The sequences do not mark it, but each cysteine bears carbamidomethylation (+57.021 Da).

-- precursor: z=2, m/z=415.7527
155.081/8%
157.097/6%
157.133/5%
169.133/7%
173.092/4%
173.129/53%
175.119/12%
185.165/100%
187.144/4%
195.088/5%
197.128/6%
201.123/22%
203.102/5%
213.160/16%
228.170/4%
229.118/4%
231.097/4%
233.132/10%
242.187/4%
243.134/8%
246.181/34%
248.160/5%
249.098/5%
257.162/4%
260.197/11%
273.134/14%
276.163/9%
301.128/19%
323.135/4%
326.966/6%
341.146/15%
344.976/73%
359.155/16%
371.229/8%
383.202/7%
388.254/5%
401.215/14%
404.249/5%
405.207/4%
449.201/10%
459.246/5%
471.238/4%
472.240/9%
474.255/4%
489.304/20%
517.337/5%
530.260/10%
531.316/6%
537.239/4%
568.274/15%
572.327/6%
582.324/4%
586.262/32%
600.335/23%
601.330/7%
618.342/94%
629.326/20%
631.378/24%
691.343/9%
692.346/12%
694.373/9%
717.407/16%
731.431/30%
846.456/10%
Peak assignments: a2 185.165, b2 213.160, y2-H2O 242.187, y2 260.197, internal-ETQ-H2O 341.146, internal-ETQ 359.155, y3-NH3 371.229, y3 388.254, internal-IETQ 472.240, y4 489.304, y5-H2O 600.335, y5 618.342, y6 731.431
Assignment: VIETQIK
Confidence in the match: probable
PTMs: none; Elemental formula: C37H67N9O12; Monoisotopic mass: 829.4909 Da; Share of listed intensity explained: 38%; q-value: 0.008; Organism: Aquifex aeolicus; Residues the ladder does not order: I6-K7

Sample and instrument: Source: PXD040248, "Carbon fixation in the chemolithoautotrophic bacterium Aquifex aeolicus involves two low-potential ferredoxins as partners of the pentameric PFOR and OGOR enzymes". Biological source: Aquifex aeolicus. Conditions of this sample: strain: VF5; material: cells; medium: SME mineral medium with H2/CO2 and thiosulfate; time: late exponential phase; extract: soluble fraction. The protein sample was treated with trypsin for digestion. Which instrument and fragmentation? Q Exactive and HCD.